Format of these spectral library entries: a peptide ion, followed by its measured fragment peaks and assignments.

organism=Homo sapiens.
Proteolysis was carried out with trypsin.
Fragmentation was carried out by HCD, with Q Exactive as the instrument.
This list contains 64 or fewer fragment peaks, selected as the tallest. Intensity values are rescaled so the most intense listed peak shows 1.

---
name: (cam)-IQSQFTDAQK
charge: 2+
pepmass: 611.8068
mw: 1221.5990
msms:
  - mz: 101.071
    int: 0.065
    assignment: "imm(Q)"
  - mz: 102.055
    int: 0.022
  - mz: 110.071
    int: 0.052
  - mz: 120.081
    int: 0.088
    assignment: "imm(F)"
  - mz: 127.087
    int: 0.039
  - mz: 129.102
    int: 0.104
    assignment: "y1-H2O"
  - mz: 130.086
    int: 0.049
    assignment: "y1-NH3"
  - mz: 132.081
    int: 0.027
  - mz: 136.076
    int: 0.026
  - mz: 143.118
    int: 1.000
    assignment: "a1"
  - mz: 147.113
    int: 0.066
    assignment: "y1"
  - mz: 155.081
    int: 0.022
  - mz: 159.113
    int: 0.029
  - mz: 166.086
    int: 0.029
  - mz: 167.092
    int: 0.030
  - mz: 172.071
    int: 0.036
  - mz: 175.120
    int: 0.018
  - mz: 177.102
    int: 0.056
  - mz: 187.108
    int: 0.026
  - mz: 188.139
    int: 0.213
  - mz: 200.103
    int: 0.011
    assignment: "internal AQ"
  - mz: 201.124
    int: 0.020
  - mz: 202.082
    int: 0.021
  - mz: 216.098
    int: 0.037
    assignment: "internal QS"
  - mz: 223.108
    int: 0.038
  - mz: 225.123
    int: 0.024
  - mz: 226.118
    int: 0.020
  - mz: 226.155
    int: 0.052
  - mz: 233.118
    int: 0.022
  - mz: 240.135
    int: 0.025
  - mz: 241.092
    int: 0.028
  - mz: 251.067
    int: 0.017
  - mz: 252.134
    int: 0.022
  - mz: 254.150
    int: 0.053
  - mz: 257.160
    int: 0.019
    assignment: "y2-H2O"
  - mz: 258.144
    int: 0.043
    assignment: "y2-NH3"
  - mz: 259.104
    int: 0.028
  - mz: 269.159
    int: 0.012
  - mz: 271.176
    int: 0.033
    assignment: "a2"
  - mz: 275.171
    int: 0.028
    assignment: "y2"
  - mz: 280.155
    int: 0.055
  - mz: 297.155
    int: 0.018
  - mz: 299.171
    int: 0.092
    assignment: "b2"
  - mz: 309.122
    int: 0.018
  - mz: 311.141
    int: 0.021
  - mz: 346.209
    int: 0.067
    assignment: "y3"
  - mz: 353.217
    int: 0.021
  - mz: 371.175
    int: 0.019
  - mz: 386.205
    int: 0.018
    assignment: "b3"
  - mz: 406.173
    int: 0.011
  - mz: 407.175
    int: 0.052
  - mz: 413.239
    int: 0.066
  - mz: 424.184
    int: 0.029
  - mz: 425.185
    int: 0.041
  - mz: 461.235
    int: 0.032
    assignment: "y4"
  - mz: 470.261
    int: 0.031
  - mz: 507.292
    int: 0.037
  - mz: 562.284
    int: 0.040
    assignment: "y5"
  - mz: 709.352
    int: 0.050
    assignment: "y6"
  - mz: 820.387
    int: 0.011
    assignment: "y7-NH3"
  - mz: 837.409
    int: 0.019
    assignment: "y7"
  - mz: 924.442
    int: 0.201
    assignment: "y8"
  - mz: 1035.475
    int: 0.067
    assignment: "y9-NH3"
  - mz: 1052.498
    int: 0.056
    assignment: "y9"
Certainty: 90%

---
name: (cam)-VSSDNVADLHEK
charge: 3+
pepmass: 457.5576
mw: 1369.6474
msms:
  - mz: 101.071
    int: 0.079
  - mz: 102.055
    int: 0.054
    assignment: "imm(E)"
  - mz: 110.072
    int: 0.255
    assignment: "imm(H)"
  - mz: 113.071
    int: 0.029
  - mz: 116.071
    int: 0.047
  - mz: 120.081
    int: 0.049
  - mz: 122.072
    int: 0.029
  - mz: 129.066
    int: 0.033
  - mz: 129.103
    int: 1.000
    assignment: "a1"
  - mz: 130.087
    int: 0.092
    assignment: "y1-NH3"
  - mz: 131.082
    int: 0.026
  - mz: 132.102
    int: 0.052
  - mz: 136.076
    int: 0.035
  - mz: 141.103
    int: 0.030
  - mz: 143.118
    int: 0.342
    assignment: "internal VA-CO"
  - mz: 146.093
    int: 0.039
  - mz: 147.077
    int: 0.052
    assignment: "internal SS-CO"
  - mz: 147.113
    int: 0.123
    assignment: "y1"
  - mz: 155.082
    int: 0.029
  - mz: 156.077
    int: 0.031
  - mz: 157.061
    int: 0.039
    assignment: "internal SS-H2O"
  - mz: 157.097
    int: 0.031
    assignment: "b1"
  - mz: 159.076
    int: 0.038
  - mz: 167.093
    int: 0.119
  - mz: 171.113
    int: 0.076
    assignment: "internal VA"
  - mz: 175.072
    int: 0.044
    assignment: "internal SS"
  - mz: 175.120
    int: 0.095
  - mz: 183.149
    int: 0.030
  - mz: 186.124
    int: 0.040
  - mz: 197.129
    int: 0.040
  - mz: 198.124
    int: 0.026
  - mz: 199.108
    int: 0.121
  - mz: 215.140
    int: 0.148
  - mz: 216.134
    int: 0.052
    assignment: "a2"
  - mz: 226.118
    int: 0.042
    assignment: "b2-H2O"
  - mz: 230.078
    int: 0.050
    assignment: "internal DN"
  - mz: 244.130
    int: 0.086
    assignment: "b2"
  - mz: 251.151
    int: 0.042
    assignment: "internal LH"
  - mz: 258.145
    int: 0.063
    assignment: "y2-H2O"
  - mz: 267.109
    int: 0.058
    assignment: "internal HE"
  - mz: 272.088
    int: 0.027
  - mz: 272.160
    int: 0.069
  - mz: 276.156
    int: 0.042
    assignment: "y2"
  - mz: 317.110
    int: 0.041
    assignment: "internal SDN"
  - mz: 366.178
    int: 0.053
    assignment: "internal DLH"
  - mz: 380.196
    int: 0.027
    assignment: "internal LHE"
  - mz: 404.142
    int: 0.043
    assignment: "internal SSDN"
  - mz: 409.221
    int: 0.033
  - mz: 413.213
    int: 0.091
    assignment: "y3"
  - mz: 437.215
    int: 0.051
    assignment: "internal ADLH"
  - mz: 446.189
    int: 0.059
    assignment: "b4"
  - mz: 515.213
    int: 0.032
  - mz: 526.300
    int: 0.098
    assignment: "y4"
  - mz: 532.238
    int: 0.027
    assignment: "a5"
  - mz: 560.235
    int: 0.090
    assignment: "b5"
  - mz: 566.257
    int: 0.042
  - mz: 614.354
    int: 0.080
  - mz: 624.382
    int: 0.038
  - mz: 641.327
    int: 0.114
    assignment: "y5"
  - mz: 659.304
    int: 0.031
    assignment: "b6"
  - mz: 712.365
    int: 0.219
    assignment: "y6"
  - mz: 743.369
    int: 0.031
  - mz: 811.429
    int: 0.027
    assignment: "y7"
  - mz: 947.358
    int: 0.027
Certainty: 90%